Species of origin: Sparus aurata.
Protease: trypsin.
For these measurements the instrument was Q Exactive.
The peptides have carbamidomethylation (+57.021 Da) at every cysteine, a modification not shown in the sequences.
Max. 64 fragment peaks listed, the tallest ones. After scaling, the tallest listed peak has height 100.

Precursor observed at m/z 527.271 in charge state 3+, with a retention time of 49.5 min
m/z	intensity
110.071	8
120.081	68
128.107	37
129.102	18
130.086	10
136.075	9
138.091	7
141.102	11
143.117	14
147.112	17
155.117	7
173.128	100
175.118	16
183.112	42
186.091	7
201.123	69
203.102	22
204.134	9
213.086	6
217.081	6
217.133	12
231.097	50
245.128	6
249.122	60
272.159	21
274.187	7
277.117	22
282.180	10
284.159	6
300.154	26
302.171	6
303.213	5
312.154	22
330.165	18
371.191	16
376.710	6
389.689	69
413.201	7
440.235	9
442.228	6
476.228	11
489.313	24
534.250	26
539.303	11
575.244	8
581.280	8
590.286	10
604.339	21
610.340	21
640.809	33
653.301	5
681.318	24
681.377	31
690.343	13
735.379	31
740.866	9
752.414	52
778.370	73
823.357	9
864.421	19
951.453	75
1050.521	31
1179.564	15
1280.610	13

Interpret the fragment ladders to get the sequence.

The precursor at m/z 527.271, charge 3+, has a neutral mass of 1578.791 Da.

y series (read from the C-terminus; start 19.018, water plus a proton):
y1 147.112: +128.094 = K
y2 303.213: +156.101 = R
y4 489.313: +186.100 = perhaps S + V (order unknown)
y5 604.339: +115.026 = D
y6 735.379: +131.040 = M
y7 864.421: +129.042 = E
y8 951.453: +87.032 = S
y9 1050.521: +99.068 = V
y10 1179.564: +129.043 = E
y11 1280.610: +101.046 = T
End of the y ladder to MH+: 299.19 = an unassigned stretch

The steps fix {299.19}TEVSEMD{186.100}RK, where a mass stands for residues that they leave open.

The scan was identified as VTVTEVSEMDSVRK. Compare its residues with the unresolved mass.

Gap 299.19 -> VTV (299.185)
Gap 186.100 -> SV (186.100)
Calculated mass 1578.792 Da; observed 1578.791 Da.

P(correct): 99%
Explained peaks: y1 at 147.112 | y2 at 303.213 | y4 at 489.313 | y5 at 604.339 | y6 at 735.379 | y7 at 864.421 | y8 at 951.453 | y8++ at 476.228 | y9 at 1050.521 | y10 at 1179.564 | y10++ at 590.286 | y11 at 1280.610 | y11++ at 640.809 | y12++ at 690.343 | y13++ at 740.866 | b2 at 201.123 | y1-H2O at 129.102 | y1-NH3 at 130.086 | y10-H2O++ at 581.280 | b2-H2O at 183.112 | b3-H2O at 282.180 | a2 at 173.128 | internal TVT-H2O at 284.159 | internal TVT at 302.171 | internal VTE-H2O at 312.154 | internal VTE at 330.165